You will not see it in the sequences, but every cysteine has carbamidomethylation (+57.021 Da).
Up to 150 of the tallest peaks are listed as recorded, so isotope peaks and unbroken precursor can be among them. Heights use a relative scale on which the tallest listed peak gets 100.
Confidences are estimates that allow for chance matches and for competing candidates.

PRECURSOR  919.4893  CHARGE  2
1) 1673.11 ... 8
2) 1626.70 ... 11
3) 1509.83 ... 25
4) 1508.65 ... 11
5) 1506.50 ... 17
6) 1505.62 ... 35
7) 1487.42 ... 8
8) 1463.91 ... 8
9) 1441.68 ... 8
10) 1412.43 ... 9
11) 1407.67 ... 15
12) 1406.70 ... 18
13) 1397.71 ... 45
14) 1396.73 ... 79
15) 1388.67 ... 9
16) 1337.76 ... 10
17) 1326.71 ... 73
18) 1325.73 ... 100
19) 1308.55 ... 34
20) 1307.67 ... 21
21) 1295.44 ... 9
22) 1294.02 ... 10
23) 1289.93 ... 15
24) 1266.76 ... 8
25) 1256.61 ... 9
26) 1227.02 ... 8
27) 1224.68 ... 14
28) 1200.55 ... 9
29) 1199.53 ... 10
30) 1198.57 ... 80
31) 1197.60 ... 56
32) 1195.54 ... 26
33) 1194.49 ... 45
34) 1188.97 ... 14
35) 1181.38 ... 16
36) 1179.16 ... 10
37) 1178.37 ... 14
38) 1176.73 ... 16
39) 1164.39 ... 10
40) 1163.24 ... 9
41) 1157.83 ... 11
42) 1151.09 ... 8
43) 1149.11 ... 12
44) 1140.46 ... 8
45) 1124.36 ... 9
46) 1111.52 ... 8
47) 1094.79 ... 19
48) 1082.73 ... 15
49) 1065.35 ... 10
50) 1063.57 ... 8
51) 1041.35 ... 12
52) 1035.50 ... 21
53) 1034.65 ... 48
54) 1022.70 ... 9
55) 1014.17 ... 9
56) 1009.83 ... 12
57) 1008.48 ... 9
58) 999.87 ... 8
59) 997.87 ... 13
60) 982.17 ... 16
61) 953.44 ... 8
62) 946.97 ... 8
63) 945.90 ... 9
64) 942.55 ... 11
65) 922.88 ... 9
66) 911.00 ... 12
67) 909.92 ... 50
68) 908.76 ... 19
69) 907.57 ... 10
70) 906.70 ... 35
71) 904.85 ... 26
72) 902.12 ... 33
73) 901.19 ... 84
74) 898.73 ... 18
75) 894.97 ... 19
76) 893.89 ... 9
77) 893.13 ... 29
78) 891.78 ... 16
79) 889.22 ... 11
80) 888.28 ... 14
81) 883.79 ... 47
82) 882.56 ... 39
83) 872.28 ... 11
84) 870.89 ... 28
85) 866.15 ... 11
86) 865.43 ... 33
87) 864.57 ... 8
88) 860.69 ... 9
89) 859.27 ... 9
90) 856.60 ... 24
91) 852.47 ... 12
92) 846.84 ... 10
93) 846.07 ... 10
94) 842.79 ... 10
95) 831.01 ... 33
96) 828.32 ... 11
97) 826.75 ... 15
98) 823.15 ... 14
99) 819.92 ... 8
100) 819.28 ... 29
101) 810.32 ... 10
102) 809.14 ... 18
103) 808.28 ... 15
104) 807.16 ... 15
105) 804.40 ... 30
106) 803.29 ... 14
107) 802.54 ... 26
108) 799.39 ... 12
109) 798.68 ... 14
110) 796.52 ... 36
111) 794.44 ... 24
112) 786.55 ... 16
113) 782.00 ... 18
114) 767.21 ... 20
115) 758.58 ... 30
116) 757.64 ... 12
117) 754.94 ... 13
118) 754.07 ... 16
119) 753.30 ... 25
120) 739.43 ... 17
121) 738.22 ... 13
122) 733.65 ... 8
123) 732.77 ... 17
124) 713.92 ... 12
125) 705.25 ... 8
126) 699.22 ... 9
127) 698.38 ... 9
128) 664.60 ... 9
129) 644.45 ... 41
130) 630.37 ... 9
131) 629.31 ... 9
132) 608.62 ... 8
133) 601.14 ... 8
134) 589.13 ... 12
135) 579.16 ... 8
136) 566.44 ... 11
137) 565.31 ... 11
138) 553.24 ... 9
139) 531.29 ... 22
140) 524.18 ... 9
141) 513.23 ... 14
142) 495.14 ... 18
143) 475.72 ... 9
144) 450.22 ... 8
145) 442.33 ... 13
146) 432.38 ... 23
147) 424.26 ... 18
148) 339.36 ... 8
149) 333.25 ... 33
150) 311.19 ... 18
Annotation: y3 at 333.25, y4 at 432.38, y5 at 531.29, y6 at 644.45, y7 at 757.64, y9 at 1034.65, y10 at 1197.60, y11 at 1325.73, y12 at 1396.73, y13 at 1509.83, y14++ at 819.92, b4 at 442.33, b5 at 513.23, b7 at 804.40, b10 at 1194.49, b11 at 1307.67, b12 at 1406.70, b13 at 1505.62, b3-H2O at 311.19, b4-H2O at 424.26, b5-H2O at 495.14, b9-H2O at 1063.57, b12-H2O at 1388.67, y9 13C at 1035.50, b10 13C at 1195.54, y11 13C at 1326.71, y12 13C at 1397.71, b12 13C at 1407.67, b13 13C at 1506.50
Plausible peptides:
1. EAQLAQYNYILVVGEK (high, 99%)
Modified residues: none
Calculated monoisotopic mass: 1836.9622 Da
Precursor mass error: +1.0 ppm
Bonds covered: 11 of 15
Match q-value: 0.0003
Protein: threonine--tRNA ligase (KP509_13G009700, A0A8T2TF66)
Species: Ceratopteris richardii
Observed mass: 1836.964 Da
Order not shown by the fragments: E1-A2, N8-Y9, G14-K16

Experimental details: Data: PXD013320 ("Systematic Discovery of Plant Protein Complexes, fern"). Sampled organism(s): Ceratopteris richardii. Experimental condition: run type: fraction series; material: frond extract; extract: native extract, size exclusion chromatography. Proteins were proteolysed with trypsin. Which instrument? Orbitrap Fusion. Fragment m/z values are accurate only to about 0.5.